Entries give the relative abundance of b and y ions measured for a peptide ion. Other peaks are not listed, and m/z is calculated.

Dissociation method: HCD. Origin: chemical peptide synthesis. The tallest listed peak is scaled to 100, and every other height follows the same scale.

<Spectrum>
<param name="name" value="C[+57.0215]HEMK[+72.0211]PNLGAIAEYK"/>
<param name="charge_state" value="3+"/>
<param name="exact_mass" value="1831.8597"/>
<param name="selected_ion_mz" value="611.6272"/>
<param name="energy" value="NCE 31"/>
<mz>147.113 298.097 310.176 312.174 439.219 510.256 570.252 605.771 623.340 638.351 694.377 697.831 751.398 768.392 864.483 978.525 1075.578</mz>
<i>100 1 46 18 13 22 45 16 10 1 20 16 76 4 27 1 13</i>
<ion>"y1" "b2" "y2" "y5++" "y3" "y4" "b9++" "b10++" "y5" "y11++" "y6" "b12++" "y7" "y13++" "y8" "y9" "y10"</ion>
</Spectrum>

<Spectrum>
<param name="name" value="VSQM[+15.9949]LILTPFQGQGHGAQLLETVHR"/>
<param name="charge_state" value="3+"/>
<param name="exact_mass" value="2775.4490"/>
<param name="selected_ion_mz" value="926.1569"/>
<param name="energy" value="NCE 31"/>
<mz>175.119 315.166 321.172 434.256 462.202 512.294 575.286 641.337 688.370 751.895 754.421 815.924 867.505 889.458 937.985 988.508 1012.025 1045.051 1101.593 1123.622 1146.623 1158.135 1231.652 1260.681 1301.676 1502.782</mz>
<i>61 12 6 2 35 24 24 14 14 11 8 7 12 7 100 39 1 36 15 9 1 10 26 4 2 6</i>
<ion>"y1" "b3" "y5++" "y7++" "b4" "y4" "b5" "y5" "b6" "y14++" "y6" "y15++" "y7" "y16++" "y17++" "y18++" "b19++" "y19++" "y20++" "y10" "b10" "y21++" "y22++" "y11" "b24++" "y14"</ion>
</Spectrum>

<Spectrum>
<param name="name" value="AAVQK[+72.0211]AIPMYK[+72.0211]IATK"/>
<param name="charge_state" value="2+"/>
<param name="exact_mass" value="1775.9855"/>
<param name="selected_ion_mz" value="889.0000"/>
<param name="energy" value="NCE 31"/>
<mz>143.081 147.113 242.150 248.160 319.198 432.282 570.325 632.398 641.362 754.446 795.461 851.499 853.482 926.502 982.539 1023.554 1136.638 1207.676</mz>
<i>31 44 29 10 19 15 33 5 32 13 10 1 3 2 1 100 30 12</i>
<ion>"b2" "y1" "b3" "y2" "y3" "y4" "b5" "y5" "b6" "b7" "y6" "b8" "y14++" "y7" "b9" "y8" "y9" "y10"</ion>
</Spectrum>

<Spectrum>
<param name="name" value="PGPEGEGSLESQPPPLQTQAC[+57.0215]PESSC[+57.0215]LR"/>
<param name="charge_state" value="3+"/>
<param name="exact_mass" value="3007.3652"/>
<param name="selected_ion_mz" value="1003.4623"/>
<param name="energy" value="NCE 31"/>
<mz>155.081 175.119 252.134 288.203 381.177 424.700 438.198 448.234 504.716 535.266 567.241 622.298 624.262 654.787 711.294 718.816 751.340 823.885 824.378 848.393 872.411 920.938 953.421 1008.424 1040.453 1079.461 1168.512 1207.519 1265.564 1308.567 1436.626 1572.754 1646.762 1700.813 1743.815</mz>
<i>1 8 1 1 8 9 1 1 3 2 8 5 1 1 4 2 1 1 7 38 20 100 13 27 5 20 37 7 7 15 3 1 1 1 1</i>
<ion>"b2" "y1" "b3" "y2" "b4" "y7++" "b5" "y3" "y8++" "y4" "b6" "y5" "b7" "y11++" "b8" "y12++" "y6" "y14++" "b9" "y7" "y15++" "y16++" "b10" "y8" "b11" "y9" "b12" "y10" "b13" "y11" "y12" "b16" "y14" "b17" "y15"</ion>
</Spectrum>

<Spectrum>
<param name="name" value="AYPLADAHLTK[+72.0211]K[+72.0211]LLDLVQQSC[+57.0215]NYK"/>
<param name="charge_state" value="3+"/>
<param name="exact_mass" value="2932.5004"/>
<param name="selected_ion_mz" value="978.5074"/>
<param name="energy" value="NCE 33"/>
<mz>147.113 235.108 310.176 332.160 424.219 445.245 516.282 627.330 671.282 727.388 783.930 839.405 840.472 952.489 1048.059 1053.536 1152.107 1253.652 1453.769 1566.853 1679.937 1794.964</mz>
<i>33 35 44 24 49 8 10 7 10 100 26 18 5 27 66 33 11 88 54 28 8 17</i>
<ion>"y1" "b2" "y2" "b3" "y3" "b4" "b5" "b11++" "y5" "b12++" "b13++" "b8" "b14++" "b9" "y16++" "b10" "y18++" "b11" "b12" "b13" "b14" "b15"</ion>
</Spectrum>

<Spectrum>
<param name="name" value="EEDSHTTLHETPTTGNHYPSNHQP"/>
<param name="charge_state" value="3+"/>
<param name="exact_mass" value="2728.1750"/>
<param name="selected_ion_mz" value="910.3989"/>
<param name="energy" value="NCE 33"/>
<mz>116.071 244.129 259.092 381.188 525.728 590.249 598.210 640.773 679.316 699.258 725.329 800.306 842.379 875.879 913.390 944.409 979.438 1025.940 1050.449 1175.004 1178.539 1179.491 1243.534 1280.539 1307.563 1352.598 1449.651 1887.810</mz>
<i>25 21 12 23 52 62 49 86 76 74 20 39 48 32 100 71 30 83 42 72 26 72 22 67 23 28 35 16</i>
<ion>"y1" "y2" "b2" "y3" "b9++" "b10++" "b5" "b11++" "y6" "b6" "y13++" "b7" "y7" "b16++" "b8" "b17++" "y8" "b18++" "b9" "b21++" "y21++" "b10" "b22++" "b11" "b23++" "y12" "y13" "b17"</ion>
</Spectrum>

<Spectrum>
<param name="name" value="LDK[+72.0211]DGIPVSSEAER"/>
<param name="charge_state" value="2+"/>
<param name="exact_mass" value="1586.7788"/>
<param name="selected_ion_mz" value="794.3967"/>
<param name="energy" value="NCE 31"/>
<mz>175.119 229.118 304.162 375.199 429.234 437.717 455.748 494.259 504.241 544.261 591.273 601.283 607.301 642.820 678.305 680.341 714.367 737.855 777.374 811.420 874.427 910.488 987.511 1044.532 1084.552 1159.559 1359.675 1474.702</mz>
<i>6 2 1 3 7 1 1 1 1 5 2 10 1 1 7 1 5 1 3 1 100 1 2 9 1 9 1 1</i>
<ion>"y1" "b2" "y2" "y3" "b3" "y8++" "b8++" "y9++" "y4" "b4" "y5" "b5" "b11++" "b12++" "y6" "y12++" "b6" "y13++" "y7" "b7" "y8" "b8" "y9" "y10" "b10" "y11" "y12" "y13"</ion>
</Spectrum>

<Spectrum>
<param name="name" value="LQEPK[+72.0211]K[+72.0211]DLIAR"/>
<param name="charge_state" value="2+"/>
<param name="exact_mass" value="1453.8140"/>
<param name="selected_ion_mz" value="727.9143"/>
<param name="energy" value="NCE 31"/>
<mz>175.119 242.150 246.156 294.179 359.240 371.193 468.245 472.324 492.256 494.295 542.822 587.351 607.343 668.361 671.372 787.467 868.477 987.583 1084.636 1096.589 1213.679 1341.737</mz>
<i>46 100 24 4 6 49 4 9 1 5 62 41 6 2 10 17 5 10 93 1 41 2</i>
<ion>"y1" "b2" "y2" "y5++" "y3" "b3" "b4" "y4" "b7++" "y7++" "y8++" "y5" "y9++" "b5" "y10++" "y6" "b6" "y7" "y8" "b8" "y9" "y10"</ion>
</Spectrum>

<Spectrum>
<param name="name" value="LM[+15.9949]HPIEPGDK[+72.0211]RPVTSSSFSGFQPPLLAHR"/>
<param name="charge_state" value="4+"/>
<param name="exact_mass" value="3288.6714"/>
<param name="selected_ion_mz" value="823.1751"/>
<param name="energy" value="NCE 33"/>
<mz>175.119 261.127 312.178 353.722 383.215 398.186 402.248 496.299 608.323 609.383 706.436 737.365 779.906 803.489 830.430 873.946 917.462 931.547 960.978 964.505 993.508 1006.466 1010.525 1034.512 1078.028 1106.539 1135.637 1142.614 1180.073 1222.669 1244.102 1277.164</mz>
<i>11 2 2 11 6 15 45 7 3 5 31 12 5 100 3 2 2 11 9 1 1 5 2 5 5 18 3 2 5 3 5 2</i>
<ion>"y1" "b2" "y2" "y6++" "y3" "b3" "y7++" "y4" "b5" "y5" "y6" "b6" "b13++" "y7" "b14++" "b15++" "b16++" "y8" "b17++" "y18++" "b27+++" "b9" "y27+++" "b18++" "b19++" "b20++" "y10" "y20++" "b21++" "y11" "b22++" "y23++"</ion>
</Spectrum>

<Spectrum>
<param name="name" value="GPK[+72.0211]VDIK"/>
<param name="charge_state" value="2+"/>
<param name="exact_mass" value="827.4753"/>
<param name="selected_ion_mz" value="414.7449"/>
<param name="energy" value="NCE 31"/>
<mz>147.113 155.081 227.637 260.197 285.150 337.708 355.198 375.224 386.234 454.266 474.292 569.293 674.408 682.377 771.461</mz>
<i>61 18 1 100 1 2 64 11 24 11 22 29 33 3 1</i>
<ion>"y1" "b2" "b4++" "y2" "b5++" "y5++" "b3" "y3" "y6++" "b4" "y4" "b5" "y5" "b6" "y6"</ion>
</Spectrum>

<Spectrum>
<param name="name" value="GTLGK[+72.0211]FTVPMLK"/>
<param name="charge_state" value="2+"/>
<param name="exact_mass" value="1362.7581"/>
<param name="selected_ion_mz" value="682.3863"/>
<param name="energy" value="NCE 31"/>
<mz>147.113 159.076 260.197 272.160 329.182 391.237 488.290 518.299 529.298 587.359 603.352 688.406 777.414 835.475 876.483 1035.591 1092.612 1104.576 1205.696</mz>
<i>16 11 11 2 8 4 100 3 5 18 1 18 1 36 2 5 23 1 2</i>
<ion>"y1" "b2" "y2" "b3" "b4" "y3" "y4" "y8++" "b5" "y5" "y10++" "y6" "b7" "y7" "b8" "y8" "y9" "b10" "y10"</ion>
</Spectrum>